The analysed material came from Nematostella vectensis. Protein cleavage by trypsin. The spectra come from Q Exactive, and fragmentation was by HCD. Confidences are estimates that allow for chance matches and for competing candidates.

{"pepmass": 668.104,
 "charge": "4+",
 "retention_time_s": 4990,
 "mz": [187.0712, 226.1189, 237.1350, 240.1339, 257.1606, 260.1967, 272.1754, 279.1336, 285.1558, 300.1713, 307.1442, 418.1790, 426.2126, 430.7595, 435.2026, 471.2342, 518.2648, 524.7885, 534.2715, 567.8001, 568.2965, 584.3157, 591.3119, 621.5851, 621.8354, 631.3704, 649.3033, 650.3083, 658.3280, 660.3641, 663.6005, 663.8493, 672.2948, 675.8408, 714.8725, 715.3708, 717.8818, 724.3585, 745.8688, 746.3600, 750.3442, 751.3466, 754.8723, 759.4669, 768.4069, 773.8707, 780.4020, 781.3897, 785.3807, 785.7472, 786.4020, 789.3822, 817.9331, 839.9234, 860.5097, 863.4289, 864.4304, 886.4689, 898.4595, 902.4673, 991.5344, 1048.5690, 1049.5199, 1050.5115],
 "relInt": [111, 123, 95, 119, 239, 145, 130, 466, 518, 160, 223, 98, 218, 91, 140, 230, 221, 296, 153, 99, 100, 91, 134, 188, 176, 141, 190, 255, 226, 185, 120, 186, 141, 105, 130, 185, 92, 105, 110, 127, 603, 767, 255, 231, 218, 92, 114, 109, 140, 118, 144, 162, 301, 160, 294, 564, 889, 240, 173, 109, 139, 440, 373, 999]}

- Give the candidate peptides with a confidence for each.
  ADKENNILHVTDTGIGMTKEELIK (confidence 0.99)

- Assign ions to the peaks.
  1048.5690 -> y(9), 817.9331 -> y(15)^2, 524.7885 -> y(9)^2, 860.5097 -> y(7), 754.8723 -> b(14)^2, 886.4689 -> y(16)^2, 759.4669 -> y(6), 518.2648 -> b(9)^2, 768.4069 -> y(14)^2, 621.5851 -> y(22)^4, 663.8493 -> p-NH3^4, 660.3641 -> y(12)^2, 621.8354 -> y(22)^4 13C, 898.4595 -> b(8), 839.9234 -> b(16)^2, 260.1967 -> y(2), 631.3704 -> y(5), 672.2948 -> b(6), 785.3807 -> b(7), 591.3119 -> y(16)^3, 746.3600 -> b(14)-NH3^2, 663.6005 -> p-H2O^4, 785.7472 -> y(21)^3, 187.0712 -> b(2), 745.8688 -> b(14)-H2O^2, 675.8408 -> b(12)^2, 568.2965 -> b(10)^2 13C, 567.8001 -> b(10)^2, 717.8818 -> y(13)^2, 430.7595 -> y(7)^2